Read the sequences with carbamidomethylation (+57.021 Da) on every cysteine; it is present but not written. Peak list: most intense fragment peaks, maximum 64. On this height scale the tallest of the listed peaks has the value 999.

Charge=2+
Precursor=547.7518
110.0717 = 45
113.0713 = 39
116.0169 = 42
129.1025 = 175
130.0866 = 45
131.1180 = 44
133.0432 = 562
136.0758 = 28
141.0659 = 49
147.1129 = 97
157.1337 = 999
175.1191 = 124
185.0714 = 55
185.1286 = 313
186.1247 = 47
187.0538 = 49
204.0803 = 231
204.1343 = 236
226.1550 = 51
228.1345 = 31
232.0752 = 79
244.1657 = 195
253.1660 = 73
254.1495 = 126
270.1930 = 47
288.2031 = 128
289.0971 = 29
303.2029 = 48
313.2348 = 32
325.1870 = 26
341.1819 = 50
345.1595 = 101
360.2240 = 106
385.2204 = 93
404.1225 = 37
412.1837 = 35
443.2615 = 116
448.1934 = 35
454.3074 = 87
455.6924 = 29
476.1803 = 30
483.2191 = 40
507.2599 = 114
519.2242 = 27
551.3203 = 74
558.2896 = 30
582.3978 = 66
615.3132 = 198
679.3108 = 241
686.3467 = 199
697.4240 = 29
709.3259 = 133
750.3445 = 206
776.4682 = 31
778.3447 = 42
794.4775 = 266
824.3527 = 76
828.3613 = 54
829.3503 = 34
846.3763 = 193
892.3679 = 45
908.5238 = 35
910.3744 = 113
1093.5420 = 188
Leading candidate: ALCAGDM[Oxidation]GVGK, probability 0.99
Precursor mass error: -0.5 ppm; Matched intensity: 59%; Precursor neutral mass: 1093.489 Da
Fragment assignments:
y(1)-H2O: 129.1025
y(1)-NH3: 130.0866
immonium C(cam): 133.0432
y(1): 147.1129
a(2): 157.1337
b(2): 185.1286
y(2)-H2O: 186.1247
y(2): 204.1343
CAG internal: 289.0971
y(3): 303.2029
b(3): 345.1595
y(4): 360.2240
CAGD internal: 404.1225
y(5)-CH4SO: 443.2615
y(9)^2+: 455.6924
y(5): 507.2599
y(6)-CH4SO: 558.2896
y(7)-CH4SO: 615.3132
y(7): 679.3108
y(8)-CH4SO: 686.3467
y(8): 750.3445
y(9)-CH4SO: 846.3763
y(9)-H2O: 892.3679
y(9): 910.3744

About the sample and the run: Organisms in this study: Spodoptera frugiperda and Trichoplusia ni. Conditions of this sample: strain: Sf21; material: cells; extract: tryptic peptides, high pH reversed-phase prefractionated; method: MaxQuant Andromeda peak list, HCD FTMS. The enzyme used for digestion was trypsin. Note that fragments of known charge are reported as if singly charged.